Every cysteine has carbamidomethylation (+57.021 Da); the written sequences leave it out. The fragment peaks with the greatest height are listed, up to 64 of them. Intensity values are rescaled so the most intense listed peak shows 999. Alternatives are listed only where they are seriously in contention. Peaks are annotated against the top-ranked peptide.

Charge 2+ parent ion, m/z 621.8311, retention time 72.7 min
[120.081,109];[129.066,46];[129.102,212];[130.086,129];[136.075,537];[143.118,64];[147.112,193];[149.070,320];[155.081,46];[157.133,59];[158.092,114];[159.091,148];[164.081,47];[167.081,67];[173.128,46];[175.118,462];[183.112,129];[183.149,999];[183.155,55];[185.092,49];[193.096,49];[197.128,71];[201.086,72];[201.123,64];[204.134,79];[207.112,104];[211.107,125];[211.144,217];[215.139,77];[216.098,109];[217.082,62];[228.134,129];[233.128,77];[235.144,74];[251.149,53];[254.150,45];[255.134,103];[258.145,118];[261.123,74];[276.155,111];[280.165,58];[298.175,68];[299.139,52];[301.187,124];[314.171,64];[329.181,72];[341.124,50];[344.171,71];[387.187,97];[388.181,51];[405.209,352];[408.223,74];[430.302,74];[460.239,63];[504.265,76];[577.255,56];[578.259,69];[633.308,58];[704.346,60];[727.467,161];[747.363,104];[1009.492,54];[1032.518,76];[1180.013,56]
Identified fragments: y1 at 147.11 | y2 at 276.16 | y4 at 504.27 | y5 at 633.31 | y6 at 704.35 | y9 at 1032.52 | b2 at 211.14 | b3 at 298.18 | y1-H2O at 129.10 | y1-NH3 at 130.09 | y2-H2O at 258.15 | y3-H2O at 387.19 | b3-H2O at 280.17 | b4-H2O at 408.22 | a2 at 183.15 | LAE internal at 314.17 | LSQ internal at 329.18
Putative IDs:
- [Delta:H(2)C(2)]-ALSQLAEVEEK (prob. 85%)
Theoretical neutral mass: 1241.6503 Da
Explained intensity: 35%
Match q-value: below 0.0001
Residues the ladder does not order: A1-L2, Q4-L5, V8-E9

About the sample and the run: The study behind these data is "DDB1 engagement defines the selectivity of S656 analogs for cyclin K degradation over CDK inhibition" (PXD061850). This one is from Homo sapiens. Recorded for this sample: strain: OCI-AML5; material: cells. Digestion: trypsin. Measured on Q Exactive HF (HCD).